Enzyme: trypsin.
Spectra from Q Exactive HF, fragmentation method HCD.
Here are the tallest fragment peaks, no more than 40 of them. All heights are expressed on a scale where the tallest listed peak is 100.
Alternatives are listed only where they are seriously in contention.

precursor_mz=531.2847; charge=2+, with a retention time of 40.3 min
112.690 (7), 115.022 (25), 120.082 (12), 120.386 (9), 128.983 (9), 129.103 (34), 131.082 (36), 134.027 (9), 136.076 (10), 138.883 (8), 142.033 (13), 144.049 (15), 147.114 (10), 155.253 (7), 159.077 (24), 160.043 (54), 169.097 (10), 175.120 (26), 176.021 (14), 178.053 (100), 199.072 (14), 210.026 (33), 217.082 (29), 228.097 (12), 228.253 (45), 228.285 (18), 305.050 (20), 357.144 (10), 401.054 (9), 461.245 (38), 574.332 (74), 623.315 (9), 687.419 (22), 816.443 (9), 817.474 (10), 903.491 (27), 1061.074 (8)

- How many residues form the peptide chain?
  The peptide is 10 residues long.

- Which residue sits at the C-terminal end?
  That is arginine (R).

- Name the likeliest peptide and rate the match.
  1. SASEIISQAR (confidence 0.99)

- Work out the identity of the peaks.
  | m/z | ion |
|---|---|
| 131.08 | a2 |
| 159.08 | b2 |
| 175.12 | y1 |
| 228.10 | b3-H2O |
| 357.14 | b4-H2O |
| 461.25 | y4 |
| 574.33 | y5 |
| 687.42 | y6 |
| 903.49 | y8 |